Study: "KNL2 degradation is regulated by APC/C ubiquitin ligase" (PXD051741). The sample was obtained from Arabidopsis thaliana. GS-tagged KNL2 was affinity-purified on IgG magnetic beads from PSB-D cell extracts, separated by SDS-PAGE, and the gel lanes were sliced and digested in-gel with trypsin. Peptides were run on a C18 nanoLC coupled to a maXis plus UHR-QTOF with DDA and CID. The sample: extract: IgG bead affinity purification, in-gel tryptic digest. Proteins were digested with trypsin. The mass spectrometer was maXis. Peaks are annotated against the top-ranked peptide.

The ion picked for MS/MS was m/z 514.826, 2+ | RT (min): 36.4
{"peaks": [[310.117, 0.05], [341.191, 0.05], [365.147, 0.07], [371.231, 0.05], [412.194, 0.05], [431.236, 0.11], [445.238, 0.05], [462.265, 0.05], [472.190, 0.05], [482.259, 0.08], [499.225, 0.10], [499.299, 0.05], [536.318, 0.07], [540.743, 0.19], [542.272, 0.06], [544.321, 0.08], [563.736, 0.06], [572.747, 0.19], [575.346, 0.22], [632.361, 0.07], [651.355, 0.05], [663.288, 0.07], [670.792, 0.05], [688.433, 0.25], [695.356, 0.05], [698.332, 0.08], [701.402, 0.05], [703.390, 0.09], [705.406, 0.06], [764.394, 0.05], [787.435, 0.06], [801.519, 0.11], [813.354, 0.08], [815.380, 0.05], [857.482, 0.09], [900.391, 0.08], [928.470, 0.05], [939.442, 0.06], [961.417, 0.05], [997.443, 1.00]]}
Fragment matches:
mz,ion
462.265,y4
575.346,y5 +I
688.433,y6 +I
801.519,y7 +I
445.238,y4-17
Leading candidate: QVIIISTVR [99%]
Formula: C46H85N13O13 | Bond coverage: 4 of 8 | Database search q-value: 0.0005 | Neutral mass: 1027.637 Da | Residues whose order the peaks leave open: Q1-V2, S6-R9